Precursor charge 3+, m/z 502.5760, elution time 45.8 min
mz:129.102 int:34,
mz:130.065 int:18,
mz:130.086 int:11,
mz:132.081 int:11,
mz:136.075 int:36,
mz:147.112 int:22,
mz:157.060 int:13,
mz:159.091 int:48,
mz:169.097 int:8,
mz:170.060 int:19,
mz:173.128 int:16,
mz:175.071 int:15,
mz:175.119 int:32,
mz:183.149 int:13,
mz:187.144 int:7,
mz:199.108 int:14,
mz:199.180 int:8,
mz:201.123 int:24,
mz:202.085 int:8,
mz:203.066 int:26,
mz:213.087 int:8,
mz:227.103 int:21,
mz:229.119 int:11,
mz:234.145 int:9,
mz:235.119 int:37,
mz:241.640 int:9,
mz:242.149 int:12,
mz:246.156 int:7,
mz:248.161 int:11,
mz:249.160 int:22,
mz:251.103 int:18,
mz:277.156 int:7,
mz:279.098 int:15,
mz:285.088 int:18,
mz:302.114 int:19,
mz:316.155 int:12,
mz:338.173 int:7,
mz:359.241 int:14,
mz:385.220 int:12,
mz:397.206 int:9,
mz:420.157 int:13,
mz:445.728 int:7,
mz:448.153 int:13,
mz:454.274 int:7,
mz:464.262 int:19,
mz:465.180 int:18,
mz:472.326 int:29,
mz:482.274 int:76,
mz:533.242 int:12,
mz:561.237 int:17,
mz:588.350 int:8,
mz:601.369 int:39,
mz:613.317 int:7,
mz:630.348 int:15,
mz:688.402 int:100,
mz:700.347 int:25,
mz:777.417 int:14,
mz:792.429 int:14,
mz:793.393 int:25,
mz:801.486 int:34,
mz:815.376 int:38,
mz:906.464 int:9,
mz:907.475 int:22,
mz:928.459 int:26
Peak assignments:
- 147.112: y1 +K
- 248.161: y2 +T
- 385.220: y3 +H
- 482.274: y4 +P
- 241.640: y4++
- 613.317: y5 +M
- 700.347: y6 +S
- 815.376: y7 +D
- 928.459: y8 +L
- 302.114: b2 +WD
- 465.180: b3 +Y
- 129.102: y1-H2O
- 130.086: y1-NH3
- 464.262: y4-H2O
- 136.075: Imm-Y
- 159.091: Imm-W
Likeliest peptide: WDYILDSMPHTK (prob. 0.99)
Formula: C69H100N16O20S; Precursor error: +2.7 ppm; Matched intensity: 33%; Measured neutral mass: 1504.706 Da; Order taken from the database: W1-D2

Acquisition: Sample conditions: organism: Pseudodiploria clivosa; material: coral nubbin (tissue with skeleton). Proteolysis: trypsin. MS used: Orbitrap Fusion Lumos.